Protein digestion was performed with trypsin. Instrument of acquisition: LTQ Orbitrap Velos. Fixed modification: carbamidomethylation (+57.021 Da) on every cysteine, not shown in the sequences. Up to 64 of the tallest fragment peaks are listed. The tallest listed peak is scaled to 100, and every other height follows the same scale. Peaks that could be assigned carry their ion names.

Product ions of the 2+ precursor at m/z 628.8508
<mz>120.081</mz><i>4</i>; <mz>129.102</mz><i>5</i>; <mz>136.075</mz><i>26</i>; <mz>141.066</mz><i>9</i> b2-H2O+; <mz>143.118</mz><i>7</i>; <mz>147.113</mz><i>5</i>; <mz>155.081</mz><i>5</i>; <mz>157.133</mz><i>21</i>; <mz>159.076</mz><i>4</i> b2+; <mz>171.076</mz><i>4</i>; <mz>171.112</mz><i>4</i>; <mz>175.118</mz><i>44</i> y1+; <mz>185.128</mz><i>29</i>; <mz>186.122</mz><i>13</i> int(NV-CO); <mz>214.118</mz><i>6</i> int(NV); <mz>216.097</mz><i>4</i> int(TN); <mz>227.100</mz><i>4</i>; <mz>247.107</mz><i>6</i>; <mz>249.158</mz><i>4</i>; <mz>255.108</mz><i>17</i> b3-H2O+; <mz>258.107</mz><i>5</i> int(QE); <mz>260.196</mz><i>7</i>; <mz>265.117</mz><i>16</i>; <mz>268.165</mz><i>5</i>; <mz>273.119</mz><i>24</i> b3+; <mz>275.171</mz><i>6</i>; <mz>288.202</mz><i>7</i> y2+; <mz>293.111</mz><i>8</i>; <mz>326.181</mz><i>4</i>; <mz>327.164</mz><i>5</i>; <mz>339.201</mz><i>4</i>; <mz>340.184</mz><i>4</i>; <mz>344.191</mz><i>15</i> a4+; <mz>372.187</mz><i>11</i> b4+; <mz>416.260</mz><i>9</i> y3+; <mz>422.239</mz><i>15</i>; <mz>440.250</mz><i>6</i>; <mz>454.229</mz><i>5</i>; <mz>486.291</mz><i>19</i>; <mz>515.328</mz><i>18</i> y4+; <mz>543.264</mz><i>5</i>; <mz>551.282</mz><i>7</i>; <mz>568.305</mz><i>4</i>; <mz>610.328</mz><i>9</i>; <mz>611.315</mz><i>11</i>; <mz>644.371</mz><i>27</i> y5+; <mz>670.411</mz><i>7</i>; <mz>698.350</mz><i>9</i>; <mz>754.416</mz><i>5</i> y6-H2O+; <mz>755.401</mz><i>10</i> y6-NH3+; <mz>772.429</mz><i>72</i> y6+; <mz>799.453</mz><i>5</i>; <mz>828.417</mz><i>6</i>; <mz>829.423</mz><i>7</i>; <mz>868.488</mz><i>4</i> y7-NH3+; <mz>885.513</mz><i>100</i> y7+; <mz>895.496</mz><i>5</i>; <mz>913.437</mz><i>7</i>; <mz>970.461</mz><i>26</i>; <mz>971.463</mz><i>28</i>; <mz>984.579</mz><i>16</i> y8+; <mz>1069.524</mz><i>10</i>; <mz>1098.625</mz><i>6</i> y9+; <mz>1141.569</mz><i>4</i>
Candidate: GTNVLQEVQLR, very strong, 99%
Calculated mass: 1255.6884 Da
Share of listed intensity explained: 53%
Backbone bonds with an ion: 9 of 10
Measured neutral mass: 1255.687 Da
Looks chimeric with: LAVGSQFEFGAK, 2+, precursor 627.33. Ions: y1+ 147.113, b2+ 185.128, y3+ 275.171, y4+ 422.239, y5+ 551.282, y6+ 698.350, y8+ 913.437, y9+ 970.461, y10+ 1069.524